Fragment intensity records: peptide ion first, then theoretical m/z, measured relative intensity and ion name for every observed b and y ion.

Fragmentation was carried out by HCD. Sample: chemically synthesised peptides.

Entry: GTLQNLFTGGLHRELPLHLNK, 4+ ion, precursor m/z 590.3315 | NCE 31
m/z: 131.0815 | I: 18 <y2(2+)>
m/z: 147.1128 | I: 18 <y1>
m/z: 159.0764 | I: 23 <b2>
m/z: 261.1557 | I: 24 <y2>
m/z: 272.1605 | I: 4 <b3>
m/z: 361.2214 | I: 6 <y6(2+)>
m/z: 374.2398 | I: 13 <y3>
m/z: 400.2191 | I: 5 <b4>
m/z: 417.7634 | I: 3 <y7(2+)>
m/z: 476.2808 | I: 3 <y12(3+)>
m/z: 495.2879 | I: 13 <y13(3+)>
m/z: 511.2987 | I: 8 <y4>
m/z: 514.2620 | I: 7 <b5>
m/z: 528.9705 | I: 19 <y14(3+)>
m/z: 577.9933 | I: 32 <y15(3+)>
m/z: 578.9810 | I: 5 <b16(3+)>
m/z: 615.6880 | I: 6 <y16(3+)>
m/z: 624.3828 | I: 4 <y5>
m/z: 627.3461 | I: 6 <b6>
m/z: 628.8647 | I: 10 <y10(2+)>
m/z: 653.7023 | I: 11 <y17(3+)>
m/z: 696.3885 | I: 10 <y18(3+)>
m/z: 713.9175 | I: 10 <y12(2+)>
m/z: 721.4355 | I: 22 <y6>
m/z: 734.0832 | I: 5 <y19(3+)>
m/z: 742.4282 | I: 59 <y13(2+)>
m/z: 792.9521 | I: 100 <y14(2+)>
m/z: 819.4415 | I: 11 <b15(2+)>
m/z: 866.4863 | I: 81 <y15(2+)>
m/z: 923.0283 | I: 11 <y16(2+)>
m/z: 980.0498 | I: 16 <y17(2+)>

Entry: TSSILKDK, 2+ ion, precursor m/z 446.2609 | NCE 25
m/z: 147.1128 | I: 36 <y1>
m/z: 189.0870 | I: 41 <b2>
m/z: 262.1397 | I: 6 <y2>
m/z: 352.2211 | I: 24 <y6(2+)>
m/z: 395.7371 | I: 39 <y7(2+)>
m/z: 503.3188 | I: 33 <y4>
m/z: 616.4028 | I: 20 <y5>
m/z: 703.4349 | I: 100 <y6>
m/z: 745.4091 | I: 25 <b7>
m/z: 790.4669 | I: 22 <y7>

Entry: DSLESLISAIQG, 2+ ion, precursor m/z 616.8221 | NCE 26
m/z: 203.0663 | I: 7 <b2>
m/z: 204.0979 | I: 100 <y2>
m/z: 316.1503 | I: 14 <b3>
m/z: 317.1819 | I: 27 <y3>
m/z: 445.1929 | I: 23 <b4>
m/z: 475.2511 | I: 31 <y5>
m/z: 532.2249 | I: 12 <b5>
m/z: 588.3351 | I: 26 <y6>
m/z: 645.3090 | I: 40 <b6>
m/z: 758.3931 | I: 31 <b7>
m/z: 845.4251 | I: 7 <b8>
m/z: 916.4622 | I: 21 <b9>